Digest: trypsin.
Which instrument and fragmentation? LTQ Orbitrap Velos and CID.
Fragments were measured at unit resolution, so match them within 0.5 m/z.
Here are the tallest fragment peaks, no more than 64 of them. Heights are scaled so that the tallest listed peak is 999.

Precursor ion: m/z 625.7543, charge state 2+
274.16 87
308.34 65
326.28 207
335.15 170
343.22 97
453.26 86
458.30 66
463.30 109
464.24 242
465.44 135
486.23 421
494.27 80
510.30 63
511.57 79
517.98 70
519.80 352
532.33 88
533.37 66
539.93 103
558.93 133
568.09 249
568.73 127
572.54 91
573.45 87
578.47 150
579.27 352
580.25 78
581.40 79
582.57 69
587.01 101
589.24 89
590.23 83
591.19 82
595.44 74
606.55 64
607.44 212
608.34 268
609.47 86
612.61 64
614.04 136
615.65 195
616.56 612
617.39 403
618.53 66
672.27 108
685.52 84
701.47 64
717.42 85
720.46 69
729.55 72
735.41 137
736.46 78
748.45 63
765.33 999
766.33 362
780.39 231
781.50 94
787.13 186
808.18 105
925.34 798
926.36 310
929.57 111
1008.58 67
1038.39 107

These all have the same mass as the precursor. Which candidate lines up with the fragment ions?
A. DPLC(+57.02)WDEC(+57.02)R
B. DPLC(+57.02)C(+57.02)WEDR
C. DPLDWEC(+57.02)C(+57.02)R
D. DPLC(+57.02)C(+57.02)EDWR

A, i.e. DPLC(+57.02)WDEC(+57.02)R. Matched b and y ion counts: 13 for A, 8 for B, 7 for C and 8 for D.

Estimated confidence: 99%
Assignments: y2 = 335.15, y3 = 464.24, y4 = 579.27, y5 = 765.33, y6 = 925.34, y6^2+ = 463.30, y7 = 1038.39, y7^2+ = 519.80, b3 = 326.28, b4 = 486.23, b5 = 672.27, y5-NH3 = 748.45, b3-H2O = 308.34, a4 = 458.30, precursor-H2O^2+ = 616.56, y4 isotope = 580.25, y5 isotope = 766.33, y6 isotope = 926.36